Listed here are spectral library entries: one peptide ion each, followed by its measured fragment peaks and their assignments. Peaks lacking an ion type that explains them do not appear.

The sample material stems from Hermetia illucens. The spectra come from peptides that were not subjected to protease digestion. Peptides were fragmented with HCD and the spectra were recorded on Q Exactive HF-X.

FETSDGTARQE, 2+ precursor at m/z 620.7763
102.056	10	Imm-E
120.081	100	Imm-F
161.092	7	int TS-CO
171.077	5	int TS-H2O
189.087	6	int TS
249.124	84	a2
277.118	57	b2
378.167	6	b3
432.220	6	y3
503.256	11	y4
604.308	8	y5
644.295	6	y6-NH3
661.327	44	y6
776.352	23	y7
863.386	29	y8
946.423	5	y9-H2O
964.434	56	y9
Confidence in the match: near certain